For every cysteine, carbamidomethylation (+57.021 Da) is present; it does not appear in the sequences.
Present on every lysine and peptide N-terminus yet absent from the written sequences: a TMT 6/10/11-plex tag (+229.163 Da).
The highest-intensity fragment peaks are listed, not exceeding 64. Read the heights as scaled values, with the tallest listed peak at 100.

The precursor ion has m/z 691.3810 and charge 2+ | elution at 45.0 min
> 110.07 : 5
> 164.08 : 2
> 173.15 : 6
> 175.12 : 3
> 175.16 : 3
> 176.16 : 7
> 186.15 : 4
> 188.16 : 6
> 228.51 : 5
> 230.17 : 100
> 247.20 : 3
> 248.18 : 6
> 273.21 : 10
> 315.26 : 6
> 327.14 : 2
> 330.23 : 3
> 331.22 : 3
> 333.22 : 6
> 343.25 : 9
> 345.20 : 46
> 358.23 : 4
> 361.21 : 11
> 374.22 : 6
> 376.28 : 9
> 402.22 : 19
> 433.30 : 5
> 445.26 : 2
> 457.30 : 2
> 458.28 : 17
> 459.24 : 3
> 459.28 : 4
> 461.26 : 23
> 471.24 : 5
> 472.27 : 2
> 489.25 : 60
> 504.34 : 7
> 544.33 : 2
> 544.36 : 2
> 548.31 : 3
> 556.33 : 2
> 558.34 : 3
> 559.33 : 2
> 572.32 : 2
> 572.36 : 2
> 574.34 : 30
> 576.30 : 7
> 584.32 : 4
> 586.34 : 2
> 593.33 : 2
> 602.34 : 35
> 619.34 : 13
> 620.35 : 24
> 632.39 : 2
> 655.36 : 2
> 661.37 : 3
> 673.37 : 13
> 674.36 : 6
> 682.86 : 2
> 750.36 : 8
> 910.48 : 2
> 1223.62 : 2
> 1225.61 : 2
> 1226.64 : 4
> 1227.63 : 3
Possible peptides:
- QNYDQAGK (fairly confident, 85%)
Mods: only the fixed ones
Elemental formula: C54[13C]8H98N14[15N]2O19
Mass error: +5.2 ppm
Backbone bonds with an ion: 6 of 7
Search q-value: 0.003
Taxon: Saccharomyces cerevisiae
Neutral mass: 1380.747 Da
Peptide ends: one end was not made by the enzyme
Order not fixed by the main ion series: Y3-D4
Peak assignments: 230.17 is intact tag, 330.23 is a1, 358.23 is b1, 376.28 is y1, 433.30 is y2, 472.27 is b2, 504.34 is y3, 632.39 is y4, 682.86 is precursor-NH3 2+, 750.36 is b4, 910.48 is y6

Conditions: The sample under study is from Saccharomyces cerevisiae. The sample: strain: BY4743 (diploid); material: isolated nuclei. The protease here was trypsin. The measurements were made on Q Exactive.